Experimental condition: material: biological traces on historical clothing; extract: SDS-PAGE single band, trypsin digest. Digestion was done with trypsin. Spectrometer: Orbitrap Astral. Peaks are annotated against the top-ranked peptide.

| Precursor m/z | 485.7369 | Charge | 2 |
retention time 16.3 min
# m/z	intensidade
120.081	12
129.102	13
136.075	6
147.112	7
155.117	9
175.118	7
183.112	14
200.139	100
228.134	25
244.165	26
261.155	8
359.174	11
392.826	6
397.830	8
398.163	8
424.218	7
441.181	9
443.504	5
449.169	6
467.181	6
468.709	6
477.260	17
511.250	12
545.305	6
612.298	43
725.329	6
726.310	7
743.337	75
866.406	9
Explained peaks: 147.112 y(1) +K, 261.155 y(2) +N, 424.218 y(3) +Y, 511.250 y(4) +S, 612.298 y(5) +T, 743.337 y(6) +M, 228.134 b(2) +NL, 359.174 b(3) +M, 129.102 y(1)-H2O, 725.329 y(6)-H2O, 726.310 y(6)-NH3, 200.139 a(2), 136.075 immonium Y
Best match: NLMTSYNK
Conf.: 99%
Modifications: none; Monoisotopic mass: 969.4590 Da; Precursor mass error: +0.3 ppm; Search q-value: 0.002; Observed mass: 969.459 Da; Stretches of unproven order: N1-L2